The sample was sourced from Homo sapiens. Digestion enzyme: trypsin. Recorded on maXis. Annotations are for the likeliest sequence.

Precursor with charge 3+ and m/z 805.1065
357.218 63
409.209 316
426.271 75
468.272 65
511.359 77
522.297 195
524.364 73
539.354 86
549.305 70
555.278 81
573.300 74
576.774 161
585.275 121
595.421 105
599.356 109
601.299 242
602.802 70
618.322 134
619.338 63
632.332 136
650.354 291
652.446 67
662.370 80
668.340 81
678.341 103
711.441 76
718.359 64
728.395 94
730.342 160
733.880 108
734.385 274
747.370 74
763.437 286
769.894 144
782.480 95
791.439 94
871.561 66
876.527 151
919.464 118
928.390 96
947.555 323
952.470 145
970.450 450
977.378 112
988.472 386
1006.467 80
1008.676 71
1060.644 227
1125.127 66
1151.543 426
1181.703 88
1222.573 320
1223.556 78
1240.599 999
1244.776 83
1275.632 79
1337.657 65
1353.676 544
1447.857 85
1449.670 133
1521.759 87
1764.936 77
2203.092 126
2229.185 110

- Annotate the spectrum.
  409.209 = y3 +KDF, 522.297 = y4 +L, 650.354 = y5 +Q, 763.437 = y6 +L, 876.527 = y7 +L, 947.555 = y8 +A, 1060.644 = y9 +L, 1244.776 = y11 +AL, 618.322 = b5, 747.370 = b6 +E, 919.464 = b8 +AT, 1006.467 = b9 +S, 1240.599 = b11 +YA, 1353.676 = b12 +L, 632.332 = y5-H2O, 601.299 = b5-NH3, 730.342 = b6-NH3, 988.472 = b9-H2O, 1151.543 = b10-H2O, 1222.573 = b11-H2O, 1223.556 = b11-NH3, 426.271 = int(ALLQ)

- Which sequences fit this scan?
  QLYNVEATSYALLALLQLKDF
Assignment confidence: 0.99

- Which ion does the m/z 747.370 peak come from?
  The signal at m/z 747.370 corresponds to b6, namely the first 6 residues (QLYNVE), charge 1+.

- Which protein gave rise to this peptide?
  Complement C3 (C3, P01024), residues 1226 to 1246.

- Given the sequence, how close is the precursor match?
  The calculated value is m/z 805.1053, and the resulting error is +1.5 ppm.